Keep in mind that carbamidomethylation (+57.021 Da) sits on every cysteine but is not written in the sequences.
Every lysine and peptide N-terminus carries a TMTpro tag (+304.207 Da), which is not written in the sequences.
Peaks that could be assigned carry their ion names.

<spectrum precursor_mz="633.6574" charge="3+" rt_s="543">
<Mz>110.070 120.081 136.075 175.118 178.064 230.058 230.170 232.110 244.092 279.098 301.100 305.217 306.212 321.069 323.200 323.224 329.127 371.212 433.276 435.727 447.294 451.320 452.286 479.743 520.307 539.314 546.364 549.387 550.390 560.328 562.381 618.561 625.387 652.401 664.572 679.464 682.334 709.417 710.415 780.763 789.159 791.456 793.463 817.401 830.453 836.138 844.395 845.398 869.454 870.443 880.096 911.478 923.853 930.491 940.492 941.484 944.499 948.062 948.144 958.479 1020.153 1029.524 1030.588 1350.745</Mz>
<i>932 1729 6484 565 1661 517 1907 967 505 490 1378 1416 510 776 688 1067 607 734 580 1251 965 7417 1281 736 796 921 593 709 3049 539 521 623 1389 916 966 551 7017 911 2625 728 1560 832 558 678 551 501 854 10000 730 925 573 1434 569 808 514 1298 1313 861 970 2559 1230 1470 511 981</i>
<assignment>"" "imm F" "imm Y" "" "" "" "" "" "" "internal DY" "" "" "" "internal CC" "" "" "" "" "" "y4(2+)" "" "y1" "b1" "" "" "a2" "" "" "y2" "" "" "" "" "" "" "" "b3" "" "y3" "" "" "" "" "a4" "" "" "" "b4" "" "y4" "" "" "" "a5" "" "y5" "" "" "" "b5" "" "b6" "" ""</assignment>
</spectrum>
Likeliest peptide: FDDYIACCVK [secure, 99%]
Modified residues: only the fixed ones | Formula: C72[13C]14H133N15[15N]4O24S2 | Theoretical neutral mass: 1897.9563 Da | Share of listed intensity explained: 56% | Cleavages seen: 8 of 9 | From protein: Sorcin (SRI, P30626) | Taxon: Homo sapiens | Order taken from the database: none

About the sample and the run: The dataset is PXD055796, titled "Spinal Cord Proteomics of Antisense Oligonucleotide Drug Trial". organism=Homo sapiens. The sample: run type: fraction series; material: spinal cord tissue; extract: high-pH reversed-phase peptide fraction; fraction: 87. The proteins had been digested by trypsin. Which instrument and fragmentation? Orbitrap Astral and HCD.